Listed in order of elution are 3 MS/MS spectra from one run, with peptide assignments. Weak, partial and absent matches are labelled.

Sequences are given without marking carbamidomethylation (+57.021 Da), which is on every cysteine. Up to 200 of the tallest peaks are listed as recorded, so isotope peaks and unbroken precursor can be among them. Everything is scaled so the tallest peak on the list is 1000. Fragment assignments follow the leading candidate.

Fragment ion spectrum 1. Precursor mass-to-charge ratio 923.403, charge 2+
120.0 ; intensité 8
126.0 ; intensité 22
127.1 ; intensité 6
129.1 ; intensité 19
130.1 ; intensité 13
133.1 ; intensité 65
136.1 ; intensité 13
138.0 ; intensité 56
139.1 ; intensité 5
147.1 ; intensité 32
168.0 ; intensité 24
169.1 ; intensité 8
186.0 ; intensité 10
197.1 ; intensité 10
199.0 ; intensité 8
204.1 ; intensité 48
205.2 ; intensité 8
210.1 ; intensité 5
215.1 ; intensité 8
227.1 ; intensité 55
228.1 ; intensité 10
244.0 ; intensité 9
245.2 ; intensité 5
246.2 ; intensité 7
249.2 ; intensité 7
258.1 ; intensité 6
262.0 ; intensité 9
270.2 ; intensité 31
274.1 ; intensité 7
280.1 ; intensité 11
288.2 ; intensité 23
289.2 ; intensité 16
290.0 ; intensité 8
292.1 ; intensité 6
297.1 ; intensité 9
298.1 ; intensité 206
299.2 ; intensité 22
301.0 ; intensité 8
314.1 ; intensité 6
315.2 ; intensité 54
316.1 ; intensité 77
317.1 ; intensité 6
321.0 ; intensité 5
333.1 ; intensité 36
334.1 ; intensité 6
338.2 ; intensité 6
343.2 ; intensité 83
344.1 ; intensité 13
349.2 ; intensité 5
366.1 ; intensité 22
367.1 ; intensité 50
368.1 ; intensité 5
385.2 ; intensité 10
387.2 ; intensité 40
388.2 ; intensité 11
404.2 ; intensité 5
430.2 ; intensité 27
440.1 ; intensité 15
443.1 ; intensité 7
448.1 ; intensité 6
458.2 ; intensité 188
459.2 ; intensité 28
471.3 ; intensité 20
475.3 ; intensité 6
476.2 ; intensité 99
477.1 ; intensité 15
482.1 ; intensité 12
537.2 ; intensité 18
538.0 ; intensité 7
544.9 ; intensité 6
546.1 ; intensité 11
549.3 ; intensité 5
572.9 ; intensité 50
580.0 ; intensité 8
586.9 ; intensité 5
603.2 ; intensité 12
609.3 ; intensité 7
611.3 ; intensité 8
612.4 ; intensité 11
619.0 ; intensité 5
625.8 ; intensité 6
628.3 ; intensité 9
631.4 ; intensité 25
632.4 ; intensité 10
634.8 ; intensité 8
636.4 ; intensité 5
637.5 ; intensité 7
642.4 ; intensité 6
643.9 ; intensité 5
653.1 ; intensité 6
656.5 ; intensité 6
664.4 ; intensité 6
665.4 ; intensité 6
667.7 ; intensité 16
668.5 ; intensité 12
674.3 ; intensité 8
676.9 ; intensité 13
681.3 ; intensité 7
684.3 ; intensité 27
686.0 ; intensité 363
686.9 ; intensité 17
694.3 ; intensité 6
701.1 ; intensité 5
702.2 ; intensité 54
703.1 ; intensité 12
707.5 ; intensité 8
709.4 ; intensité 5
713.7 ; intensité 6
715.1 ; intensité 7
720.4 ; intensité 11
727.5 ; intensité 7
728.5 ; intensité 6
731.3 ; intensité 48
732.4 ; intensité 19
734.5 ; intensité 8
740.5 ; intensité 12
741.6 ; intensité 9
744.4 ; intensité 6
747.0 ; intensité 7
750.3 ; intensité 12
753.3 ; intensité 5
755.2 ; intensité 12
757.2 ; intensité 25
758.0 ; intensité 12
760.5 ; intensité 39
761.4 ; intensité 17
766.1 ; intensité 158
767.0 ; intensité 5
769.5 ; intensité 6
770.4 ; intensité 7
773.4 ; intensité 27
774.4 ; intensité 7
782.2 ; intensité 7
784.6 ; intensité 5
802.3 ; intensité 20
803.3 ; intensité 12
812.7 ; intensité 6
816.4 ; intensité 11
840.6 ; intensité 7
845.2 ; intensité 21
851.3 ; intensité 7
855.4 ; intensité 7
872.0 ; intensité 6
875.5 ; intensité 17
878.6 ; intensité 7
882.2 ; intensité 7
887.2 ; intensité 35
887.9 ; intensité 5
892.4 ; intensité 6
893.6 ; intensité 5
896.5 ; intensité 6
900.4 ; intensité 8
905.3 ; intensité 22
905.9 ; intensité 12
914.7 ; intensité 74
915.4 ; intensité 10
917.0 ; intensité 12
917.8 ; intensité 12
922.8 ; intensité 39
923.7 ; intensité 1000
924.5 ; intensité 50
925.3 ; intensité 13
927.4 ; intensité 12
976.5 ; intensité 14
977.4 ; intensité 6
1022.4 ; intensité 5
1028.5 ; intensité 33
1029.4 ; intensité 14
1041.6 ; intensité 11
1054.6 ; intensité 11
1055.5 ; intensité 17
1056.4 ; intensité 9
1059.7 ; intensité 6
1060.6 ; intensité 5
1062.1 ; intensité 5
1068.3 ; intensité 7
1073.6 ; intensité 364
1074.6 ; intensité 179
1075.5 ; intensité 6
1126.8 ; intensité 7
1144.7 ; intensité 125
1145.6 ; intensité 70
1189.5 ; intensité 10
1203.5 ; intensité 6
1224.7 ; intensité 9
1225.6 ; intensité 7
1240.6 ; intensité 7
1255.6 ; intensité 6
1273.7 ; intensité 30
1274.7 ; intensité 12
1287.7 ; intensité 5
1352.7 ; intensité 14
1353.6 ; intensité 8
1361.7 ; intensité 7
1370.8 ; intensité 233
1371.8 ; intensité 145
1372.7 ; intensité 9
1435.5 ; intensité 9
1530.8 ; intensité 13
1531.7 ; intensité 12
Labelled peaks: none made
Proposed peptide: none found
Measured neutral mass: 1844.791 Da

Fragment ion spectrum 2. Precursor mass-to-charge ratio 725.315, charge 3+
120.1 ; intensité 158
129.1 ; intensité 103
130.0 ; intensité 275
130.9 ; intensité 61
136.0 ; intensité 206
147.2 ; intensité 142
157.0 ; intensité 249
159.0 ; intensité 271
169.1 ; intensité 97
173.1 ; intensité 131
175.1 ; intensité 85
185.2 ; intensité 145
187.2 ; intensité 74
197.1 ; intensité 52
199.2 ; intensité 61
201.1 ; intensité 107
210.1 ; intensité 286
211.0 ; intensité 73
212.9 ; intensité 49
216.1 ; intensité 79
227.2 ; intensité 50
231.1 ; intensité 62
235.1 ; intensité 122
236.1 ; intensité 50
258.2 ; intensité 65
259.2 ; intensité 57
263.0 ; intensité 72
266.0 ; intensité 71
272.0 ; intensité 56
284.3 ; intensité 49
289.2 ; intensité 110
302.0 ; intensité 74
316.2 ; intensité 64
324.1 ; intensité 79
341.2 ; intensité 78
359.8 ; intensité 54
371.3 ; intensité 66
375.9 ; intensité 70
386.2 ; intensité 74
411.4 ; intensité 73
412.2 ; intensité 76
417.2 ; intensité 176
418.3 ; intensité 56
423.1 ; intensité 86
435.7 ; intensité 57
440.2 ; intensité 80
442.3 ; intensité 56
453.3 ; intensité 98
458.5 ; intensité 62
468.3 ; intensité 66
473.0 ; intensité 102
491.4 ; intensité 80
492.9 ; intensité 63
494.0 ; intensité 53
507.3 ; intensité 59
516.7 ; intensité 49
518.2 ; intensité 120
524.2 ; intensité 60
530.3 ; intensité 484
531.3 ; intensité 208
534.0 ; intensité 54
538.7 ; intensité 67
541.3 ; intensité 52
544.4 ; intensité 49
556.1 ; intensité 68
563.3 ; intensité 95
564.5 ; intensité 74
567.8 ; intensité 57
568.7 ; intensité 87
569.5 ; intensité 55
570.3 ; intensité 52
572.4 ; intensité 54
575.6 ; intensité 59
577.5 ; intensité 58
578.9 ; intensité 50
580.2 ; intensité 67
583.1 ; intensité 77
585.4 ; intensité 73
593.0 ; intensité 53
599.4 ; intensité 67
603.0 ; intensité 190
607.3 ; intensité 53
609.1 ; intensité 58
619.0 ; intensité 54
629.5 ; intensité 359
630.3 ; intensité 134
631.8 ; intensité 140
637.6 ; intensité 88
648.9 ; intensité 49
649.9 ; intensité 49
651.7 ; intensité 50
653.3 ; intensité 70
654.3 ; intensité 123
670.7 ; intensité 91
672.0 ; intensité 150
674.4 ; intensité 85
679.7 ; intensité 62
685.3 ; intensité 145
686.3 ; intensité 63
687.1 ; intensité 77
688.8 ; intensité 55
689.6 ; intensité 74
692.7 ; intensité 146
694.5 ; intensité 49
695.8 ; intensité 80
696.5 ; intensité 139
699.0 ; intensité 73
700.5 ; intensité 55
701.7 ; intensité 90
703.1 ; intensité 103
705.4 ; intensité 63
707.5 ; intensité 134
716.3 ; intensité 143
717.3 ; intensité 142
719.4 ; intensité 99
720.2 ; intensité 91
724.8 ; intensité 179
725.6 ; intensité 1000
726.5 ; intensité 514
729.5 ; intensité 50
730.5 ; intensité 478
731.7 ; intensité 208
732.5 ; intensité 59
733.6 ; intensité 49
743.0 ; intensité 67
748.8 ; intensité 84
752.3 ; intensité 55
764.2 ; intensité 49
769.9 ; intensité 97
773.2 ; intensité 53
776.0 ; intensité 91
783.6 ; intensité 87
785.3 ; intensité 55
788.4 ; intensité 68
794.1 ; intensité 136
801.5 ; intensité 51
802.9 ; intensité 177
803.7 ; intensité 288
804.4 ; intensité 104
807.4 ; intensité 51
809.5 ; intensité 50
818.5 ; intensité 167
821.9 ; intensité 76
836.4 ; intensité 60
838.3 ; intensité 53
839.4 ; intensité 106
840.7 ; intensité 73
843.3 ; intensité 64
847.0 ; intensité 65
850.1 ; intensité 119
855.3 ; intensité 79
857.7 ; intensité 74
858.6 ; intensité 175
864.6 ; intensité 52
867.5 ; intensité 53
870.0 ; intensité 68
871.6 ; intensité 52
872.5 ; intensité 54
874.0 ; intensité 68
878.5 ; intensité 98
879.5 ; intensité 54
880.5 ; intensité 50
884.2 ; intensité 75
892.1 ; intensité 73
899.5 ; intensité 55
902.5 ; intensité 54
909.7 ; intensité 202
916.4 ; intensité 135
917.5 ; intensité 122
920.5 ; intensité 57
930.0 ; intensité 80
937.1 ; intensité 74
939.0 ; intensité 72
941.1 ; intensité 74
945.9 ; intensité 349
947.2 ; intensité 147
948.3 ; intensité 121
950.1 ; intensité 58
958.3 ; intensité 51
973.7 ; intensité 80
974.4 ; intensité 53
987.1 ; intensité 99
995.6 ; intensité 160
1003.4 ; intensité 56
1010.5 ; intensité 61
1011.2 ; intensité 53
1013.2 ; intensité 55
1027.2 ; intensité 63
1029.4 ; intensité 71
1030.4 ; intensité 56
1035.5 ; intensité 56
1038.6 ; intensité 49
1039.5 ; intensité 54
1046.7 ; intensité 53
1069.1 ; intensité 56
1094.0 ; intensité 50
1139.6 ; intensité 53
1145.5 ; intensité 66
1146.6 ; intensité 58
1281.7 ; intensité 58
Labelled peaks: 530.3 is y4, 730.5 is y6, 629.5 is y5, 159.0 is Imm-W, 531.3 is y4 M+1, 731.7 is y6 M+1, 136.0 is Imm-Y, 417.2 is y3, 685.3 is b5, 916.4 is y7, 630.3 is y5 M+1, 289.2 is y2, 423.1 is b3, 175.1 is y1, 973.7 is y8, 1029.4 is b8, 1145.5 is y10, 686.3 is b5 M+1, 1146.6 is y10 M+1, 418.3 is y3 M+1
Proposed peptide: VYCDM(ox)NTEN(deam)GGWTVIQNR
Assignment confidence: medium
Other contenders: VYCDM(ox)N(deam)TENGGWTVIQNR - very low
Protein match: Fibrinogen beta chain (FGB, P02675) | Species: Homo sapiens | Measured neutral mass: 2172.923 Da

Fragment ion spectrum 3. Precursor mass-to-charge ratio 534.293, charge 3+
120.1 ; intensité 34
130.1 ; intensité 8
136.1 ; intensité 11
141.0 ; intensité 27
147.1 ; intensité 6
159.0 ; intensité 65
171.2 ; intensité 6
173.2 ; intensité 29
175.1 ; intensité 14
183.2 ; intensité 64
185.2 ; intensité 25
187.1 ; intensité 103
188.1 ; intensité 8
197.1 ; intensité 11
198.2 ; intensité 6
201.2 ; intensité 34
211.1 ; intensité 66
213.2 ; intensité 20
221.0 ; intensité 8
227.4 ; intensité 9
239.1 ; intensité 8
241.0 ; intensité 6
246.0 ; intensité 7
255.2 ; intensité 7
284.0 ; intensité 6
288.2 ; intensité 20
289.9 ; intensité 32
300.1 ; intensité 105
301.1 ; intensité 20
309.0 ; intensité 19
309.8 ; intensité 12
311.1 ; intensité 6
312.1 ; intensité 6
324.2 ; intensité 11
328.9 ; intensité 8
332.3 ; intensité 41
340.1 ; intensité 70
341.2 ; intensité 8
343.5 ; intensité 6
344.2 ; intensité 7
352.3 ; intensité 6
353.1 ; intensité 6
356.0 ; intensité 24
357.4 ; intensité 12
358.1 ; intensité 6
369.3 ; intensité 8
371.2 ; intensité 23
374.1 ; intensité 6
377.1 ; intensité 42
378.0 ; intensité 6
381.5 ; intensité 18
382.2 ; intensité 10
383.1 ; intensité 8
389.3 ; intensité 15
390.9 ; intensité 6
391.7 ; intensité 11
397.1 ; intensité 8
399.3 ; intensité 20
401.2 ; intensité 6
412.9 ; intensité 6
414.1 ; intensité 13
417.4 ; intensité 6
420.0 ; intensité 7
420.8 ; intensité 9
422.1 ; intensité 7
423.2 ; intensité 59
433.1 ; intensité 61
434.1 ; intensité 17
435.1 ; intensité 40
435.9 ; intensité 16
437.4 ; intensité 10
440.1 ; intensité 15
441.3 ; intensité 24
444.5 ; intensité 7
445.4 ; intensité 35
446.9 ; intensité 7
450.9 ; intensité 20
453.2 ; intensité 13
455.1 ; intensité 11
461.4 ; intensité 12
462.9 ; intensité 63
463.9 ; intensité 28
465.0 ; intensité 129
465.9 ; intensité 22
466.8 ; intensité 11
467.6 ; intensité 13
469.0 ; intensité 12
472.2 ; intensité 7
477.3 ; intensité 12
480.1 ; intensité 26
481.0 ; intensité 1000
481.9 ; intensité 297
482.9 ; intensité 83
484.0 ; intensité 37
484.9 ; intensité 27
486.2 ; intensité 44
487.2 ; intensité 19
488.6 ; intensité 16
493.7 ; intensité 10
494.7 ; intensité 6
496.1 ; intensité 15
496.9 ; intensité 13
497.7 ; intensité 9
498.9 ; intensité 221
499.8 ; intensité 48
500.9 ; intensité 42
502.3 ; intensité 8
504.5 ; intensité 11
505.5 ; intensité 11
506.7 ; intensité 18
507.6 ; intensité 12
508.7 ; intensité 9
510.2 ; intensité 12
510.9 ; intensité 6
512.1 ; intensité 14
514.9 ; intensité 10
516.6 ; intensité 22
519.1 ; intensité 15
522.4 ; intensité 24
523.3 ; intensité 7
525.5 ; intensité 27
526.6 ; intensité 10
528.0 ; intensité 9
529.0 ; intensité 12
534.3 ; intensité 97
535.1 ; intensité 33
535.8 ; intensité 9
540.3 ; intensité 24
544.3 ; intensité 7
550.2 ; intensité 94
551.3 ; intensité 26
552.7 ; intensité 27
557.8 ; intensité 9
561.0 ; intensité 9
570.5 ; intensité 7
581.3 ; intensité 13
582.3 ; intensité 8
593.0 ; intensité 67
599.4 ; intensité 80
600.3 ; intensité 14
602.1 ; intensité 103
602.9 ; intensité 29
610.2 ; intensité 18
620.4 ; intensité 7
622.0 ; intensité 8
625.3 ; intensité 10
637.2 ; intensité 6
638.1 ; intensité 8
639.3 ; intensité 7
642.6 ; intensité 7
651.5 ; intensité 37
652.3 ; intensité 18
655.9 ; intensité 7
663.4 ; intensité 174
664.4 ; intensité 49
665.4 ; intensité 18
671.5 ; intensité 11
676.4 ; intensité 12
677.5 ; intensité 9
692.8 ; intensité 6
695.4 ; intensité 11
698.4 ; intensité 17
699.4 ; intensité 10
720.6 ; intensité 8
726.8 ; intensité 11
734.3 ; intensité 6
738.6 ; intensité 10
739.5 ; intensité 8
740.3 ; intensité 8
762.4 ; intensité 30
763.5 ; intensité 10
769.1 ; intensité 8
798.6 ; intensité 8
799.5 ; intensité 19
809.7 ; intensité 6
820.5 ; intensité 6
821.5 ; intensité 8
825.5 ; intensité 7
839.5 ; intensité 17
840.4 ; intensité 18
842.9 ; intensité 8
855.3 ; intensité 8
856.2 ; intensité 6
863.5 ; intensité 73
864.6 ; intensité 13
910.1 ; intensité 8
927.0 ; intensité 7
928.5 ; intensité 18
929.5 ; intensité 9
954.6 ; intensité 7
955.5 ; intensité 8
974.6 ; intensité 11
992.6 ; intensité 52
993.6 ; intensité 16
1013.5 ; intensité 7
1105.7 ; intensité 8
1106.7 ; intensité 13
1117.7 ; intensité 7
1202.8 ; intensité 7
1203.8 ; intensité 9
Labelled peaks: 663.4 is y5, 300.1 is b3, 602.1 is y10++, 187.1 is b2, 550.2 is y4, 863.5 is y7, 159.0 is a2, 992.6 is y8, 664.4 is y5 M+1, 332.3 is y5++, 651.5 is y11++, 762.4 is y6, 551.3 is y4 M+1, 993.6 is y8 M+1, 864.6 is y7 M+1, 763.5 is y6 M+1
Proposed peptide: GQ(deam)LVPLETVLDM(ox)LR
Assignment confidence: high
Other contenders: none close
Cleavages seen: 8 of 13 | Protein match: Adenylate kinase isoenzyme 1 (AK1, P00568) | Species: Homo sapiens | Measured neutral mass: 1599.857 Da | Order taken from the database: G1-Q2, P5-L6, D11-R14

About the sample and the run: Sample species: Homo sapiens. Sample conditions: material: neuron-derived exosomes from blood plasma; clinical group: Parkinson disease; extract: L1CAM immunocapture, S-trap tryptic digest. Proteins were proteolysed with trypsin. How were the spectra acquired? On Orbitrap Fusion, using HCD. Low-resolution MS/MS; allow 0.5 m/z on fragment masses.